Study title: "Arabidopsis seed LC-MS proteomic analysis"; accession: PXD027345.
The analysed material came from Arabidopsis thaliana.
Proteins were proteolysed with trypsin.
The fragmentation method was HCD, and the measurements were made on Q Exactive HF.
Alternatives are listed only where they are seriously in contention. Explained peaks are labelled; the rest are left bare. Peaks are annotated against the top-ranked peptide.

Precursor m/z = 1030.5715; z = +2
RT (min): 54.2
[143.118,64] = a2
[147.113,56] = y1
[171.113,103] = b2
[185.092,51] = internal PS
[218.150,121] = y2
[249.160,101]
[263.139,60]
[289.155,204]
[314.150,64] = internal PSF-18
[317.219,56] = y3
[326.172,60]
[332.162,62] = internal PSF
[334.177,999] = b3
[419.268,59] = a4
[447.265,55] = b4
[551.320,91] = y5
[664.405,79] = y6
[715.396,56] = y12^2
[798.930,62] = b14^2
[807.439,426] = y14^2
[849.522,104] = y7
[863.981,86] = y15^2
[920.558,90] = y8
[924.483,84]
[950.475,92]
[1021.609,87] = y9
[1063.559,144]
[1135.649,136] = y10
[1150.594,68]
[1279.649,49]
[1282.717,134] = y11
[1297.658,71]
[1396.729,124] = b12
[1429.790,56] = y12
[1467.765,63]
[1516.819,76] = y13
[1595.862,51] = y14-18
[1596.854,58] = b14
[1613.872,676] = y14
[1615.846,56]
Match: GLYLPSFFNTAK(cam)LSFVAK
Chance of being right: 90%
Mods: carbamidomethylation on K12
Chemical formula: C100H150N22O25
Calculated mass: 2059.1142 Da
Neutral mass: 2059.128 Da
Order not fixed by the main ion series: G1-L2